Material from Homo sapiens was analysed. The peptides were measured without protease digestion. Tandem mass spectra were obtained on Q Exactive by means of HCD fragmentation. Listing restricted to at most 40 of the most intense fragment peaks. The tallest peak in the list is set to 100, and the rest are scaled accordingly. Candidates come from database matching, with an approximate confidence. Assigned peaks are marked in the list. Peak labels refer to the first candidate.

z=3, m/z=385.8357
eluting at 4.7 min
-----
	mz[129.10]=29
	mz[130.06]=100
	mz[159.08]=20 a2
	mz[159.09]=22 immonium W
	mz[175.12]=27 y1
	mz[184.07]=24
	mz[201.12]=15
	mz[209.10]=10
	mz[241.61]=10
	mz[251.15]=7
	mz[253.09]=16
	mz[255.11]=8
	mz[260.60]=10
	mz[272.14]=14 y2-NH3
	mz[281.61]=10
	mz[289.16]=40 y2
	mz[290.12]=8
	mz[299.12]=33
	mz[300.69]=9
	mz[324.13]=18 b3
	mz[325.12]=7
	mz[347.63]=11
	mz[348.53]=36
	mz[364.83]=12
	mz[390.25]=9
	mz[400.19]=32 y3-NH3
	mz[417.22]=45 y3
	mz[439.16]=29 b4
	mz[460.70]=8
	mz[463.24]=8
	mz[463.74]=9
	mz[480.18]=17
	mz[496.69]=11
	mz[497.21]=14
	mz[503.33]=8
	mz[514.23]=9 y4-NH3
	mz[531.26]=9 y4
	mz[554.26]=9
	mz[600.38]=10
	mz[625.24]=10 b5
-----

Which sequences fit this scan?
DAHDWNQNR
Reliability: 99%
Could also be: nothing close
Likely also present: HLSSEPLSRK, 3+, precursor 385.22. Ions: b2 251.15, y3 390.25, y4 503.33, b5 554.26, y5 600.38